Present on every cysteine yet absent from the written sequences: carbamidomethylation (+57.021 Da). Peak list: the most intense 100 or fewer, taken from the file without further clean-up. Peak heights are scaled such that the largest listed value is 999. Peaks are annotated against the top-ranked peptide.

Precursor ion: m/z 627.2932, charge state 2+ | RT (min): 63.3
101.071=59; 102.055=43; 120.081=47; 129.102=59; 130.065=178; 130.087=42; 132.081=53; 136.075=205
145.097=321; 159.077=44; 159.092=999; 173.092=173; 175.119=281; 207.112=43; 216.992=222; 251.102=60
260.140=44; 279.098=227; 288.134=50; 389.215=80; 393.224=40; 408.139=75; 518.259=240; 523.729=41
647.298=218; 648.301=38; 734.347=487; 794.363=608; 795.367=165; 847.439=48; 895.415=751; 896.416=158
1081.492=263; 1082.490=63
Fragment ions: 175.119 [y1], 389.215 [y3], 518.259 [y4], 647.298 [y5], 794.363 [y6], 895.415 [y7], 1081.492 [y8], 173.092 [b2], 145.097 [a2], 260.140 [WT-CO internal], 288.134 [WT internal], 102.055 [E immonium], 120.081 [F immonium], 159.092 [W immonium], 648.301 [y5 13C], 795.367 [y6 13C], 896.416 [y7 13C], 1082.490 [y8 13C]
Interpretation: TAWTFEEVDR 0.99
Explained intensity: 71%
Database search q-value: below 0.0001
Source protein: Glutamate dehydrogenase (gdhA, A0AAX1K488)
Residues: 392-401
Neutral mass: 1252.572 Da

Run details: Taxonomy: Streptococcus mutans serotype C. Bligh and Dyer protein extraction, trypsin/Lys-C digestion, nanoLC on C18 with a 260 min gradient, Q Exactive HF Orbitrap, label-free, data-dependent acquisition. Recorded for this sample: material: cytoplasmic membrane; medium: Terleckyj defined medium; genotype: sfp deletion. Protease used: trypsin. Instrument: Q Exactive HF.